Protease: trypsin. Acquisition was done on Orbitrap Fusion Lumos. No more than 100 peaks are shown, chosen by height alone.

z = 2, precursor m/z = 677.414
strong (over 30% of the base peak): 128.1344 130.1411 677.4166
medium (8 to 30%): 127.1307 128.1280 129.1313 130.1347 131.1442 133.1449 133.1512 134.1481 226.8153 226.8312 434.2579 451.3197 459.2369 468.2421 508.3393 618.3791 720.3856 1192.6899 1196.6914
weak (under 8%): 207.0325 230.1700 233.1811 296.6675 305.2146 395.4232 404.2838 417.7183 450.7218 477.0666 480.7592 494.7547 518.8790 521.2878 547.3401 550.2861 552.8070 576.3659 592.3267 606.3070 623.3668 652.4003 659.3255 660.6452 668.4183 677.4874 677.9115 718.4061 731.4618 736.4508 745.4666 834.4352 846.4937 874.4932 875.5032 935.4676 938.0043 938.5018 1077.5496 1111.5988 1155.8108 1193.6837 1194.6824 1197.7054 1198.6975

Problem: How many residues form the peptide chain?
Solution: A total of 7 residues.

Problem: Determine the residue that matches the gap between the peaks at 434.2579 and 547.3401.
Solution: The step is 113.0822; leucine or isoleucine (L/I) has residue mass 113.0841 and matches it.

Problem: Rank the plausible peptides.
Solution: (tmtpro)-Q(deam)LALDGK(tmtpro)
Estimated probability: 95%

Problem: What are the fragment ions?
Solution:
reporter ion 127.1307
reporter ion 128.1280
reporter ion 128.1344
reporter ion 129.1313
reporter ion 130.1347
reporter ion 130.1411
reporter ion 131.1442
reporter ion 133.1449
reporter ion 133.1512
reporter ion 134.1481
whole tag 305.2146
b1 434.2579
y1 451.3197
y2 508.3393
b2 547.3401
b3 618.3791
y3 623.3668
prec-H2O²⁺ 668.4183
prec²⁺ 677.4166
b4 731.4618
y4 736.4508
b5 846.4937

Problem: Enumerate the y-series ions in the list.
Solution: y1, y2, y3 and y4.

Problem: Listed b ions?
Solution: b1, b2, b3, b4 and b5.